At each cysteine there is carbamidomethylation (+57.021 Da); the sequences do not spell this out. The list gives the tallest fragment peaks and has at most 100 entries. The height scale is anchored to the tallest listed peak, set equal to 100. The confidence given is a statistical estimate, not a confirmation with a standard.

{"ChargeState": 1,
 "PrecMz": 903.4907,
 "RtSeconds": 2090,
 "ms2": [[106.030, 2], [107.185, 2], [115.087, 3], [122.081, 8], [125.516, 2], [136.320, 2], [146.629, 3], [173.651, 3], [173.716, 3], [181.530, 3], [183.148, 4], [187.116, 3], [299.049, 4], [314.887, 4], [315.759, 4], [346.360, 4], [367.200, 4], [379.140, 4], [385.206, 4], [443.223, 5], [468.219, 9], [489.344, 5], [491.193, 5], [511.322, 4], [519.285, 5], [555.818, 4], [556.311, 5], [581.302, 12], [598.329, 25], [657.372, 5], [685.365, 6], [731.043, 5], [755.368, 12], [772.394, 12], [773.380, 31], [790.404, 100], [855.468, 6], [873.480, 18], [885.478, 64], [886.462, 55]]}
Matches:
* LPSSGRSSL (near certain, 99%)
Formula: C37H66N12O14
Precursor error: +1.4 ppm
Matched intensity: 73%
Backbone bonds with an ion: 5 of 8
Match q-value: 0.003
Organism: Homo sapiens
Neutral mass: 902.483 Da
Assignments: 183.15 is a2+ | 367.20 is b4-H2O+ | 385.21 is b4+ | 519.29 is y5+ | 581.30 is b6-NH3+ | 598.33 is b6+ | 685.37 is b7+ | 755.37 is b8-NH3+ | 772.39 is b8+ | 773.38 is y8-NH3+ | 790.40 is y8+ | 885.48 is p-H2O+ | 886.46 is p-NH3+

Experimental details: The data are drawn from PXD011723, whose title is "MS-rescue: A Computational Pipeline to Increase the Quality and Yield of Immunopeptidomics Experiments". Species sampled: Homo sapiens. Prep note: protease digestion skipped. For these measurements the instrument was Orbitrap Fusion Lumos.